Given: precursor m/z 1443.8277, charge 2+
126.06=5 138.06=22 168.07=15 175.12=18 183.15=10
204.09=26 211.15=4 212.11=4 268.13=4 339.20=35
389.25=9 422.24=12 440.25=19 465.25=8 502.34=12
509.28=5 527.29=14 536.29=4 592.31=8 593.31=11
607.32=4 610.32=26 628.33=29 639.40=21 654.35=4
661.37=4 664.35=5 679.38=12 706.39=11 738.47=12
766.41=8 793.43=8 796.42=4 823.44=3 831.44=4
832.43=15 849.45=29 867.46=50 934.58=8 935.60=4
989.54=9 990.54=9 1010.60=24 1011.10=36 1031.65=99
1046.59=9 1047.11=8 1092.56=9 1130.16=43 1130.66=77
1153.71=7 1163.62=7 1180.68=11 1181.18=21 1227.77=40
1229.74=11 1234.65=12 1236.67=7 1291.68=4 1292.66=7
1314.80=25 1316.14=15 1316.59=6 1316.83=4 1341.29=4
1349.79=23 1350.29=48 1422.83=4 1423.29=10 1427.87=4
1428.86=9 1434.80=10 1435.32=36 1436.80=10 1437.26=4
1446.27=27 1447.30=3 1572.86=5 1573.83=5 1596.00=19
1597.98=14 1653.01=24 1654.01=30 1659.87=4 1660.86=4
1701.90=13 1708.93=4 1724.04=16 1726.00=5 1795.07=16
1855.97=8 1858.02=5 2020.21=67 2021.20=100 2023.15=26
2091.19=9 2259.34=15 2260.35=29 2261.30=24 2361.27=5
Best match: TSPLQTPAAPGAAAGPALSPVPPVVHLTLR
Conf.: 99%
Formula: C131H216N36O37 | Calculated mass: 2885.6127 Da | Mass error: +9.7 ppm | Bonds covered: 19 of 29 | From protein: Apoptosis regulator Bcl-2 (BCL2, P10415)
Peak identities: 175.12 -> y1 | 183.15 -> int. PL-CO | 211.15 -> int. PL | 268.13 -> b3-H2O | 339.20 -> int. PLQ | 389.25 -> y3 | 440.25 -> int. PLQT | 465.25 -> int. PAAPGA | 502.34 -> y4 | 509.28 -> b5-H2O | 527.29 -> b5 | 610.32 -> b6-H2O | 628.33 -> b6 | 639.40 -> y5 | 738.47 -> y6 | 796.42 -> b8 | 849.45 -> b9-H2O | 867.46 -> b9 | 934.58 -> y8 | 1010.60 -> y21++ | 1011.10 -> y21++ 13C | 1031.65 -> y9 | 1092.56 -> b12 | 1130.16 -> y24++ | 1130.66 -> y24++ 13C | 1163.62 -> b13 | 1180.68 -> y25++ | 1181.18 -> y25++ 13C | 1227.77 -> y11 | 1234.65 -> b14 | 1291.68 -> b15 | 1314.80 -> y12 | 1341.29 -> y28-NH3++ | 1349.79 -> y28++ | 1350.29 -> y28++ 13C | 1427.87 -> y13 | 1434.80 -> precursor-H2O++ | 1435.32 -> precursor-NH3++ | 1572.86 -> b18 | 1596.00 -> y15 | 1653.01 -> y16 | 1654.01 -> y16 13C | 1659.87 -> b19 | 1660.86 -> b19 13C | 1724.04 -> y17 | 1795.07 -> y18 | 1855.97 -> b21 | 2020.21 -> y21 | 2091.19 -> y22 | 2259.34 -> y24 | 2260.35 -> y24 13C

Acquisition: Derived from Homo sapiens. Sample conditions: extract: whole proteome; method: triplex SILAC (light/medium/heavy), basic reversed-phase fractionation, Q Exactive; silac mix: light lenalidomide 1 uM, medium lenalidomide 10 uM, heavy DMSO; fraction: 01. Proteins were subjected to digestion with trypsin. Fragmentation was done with HCD.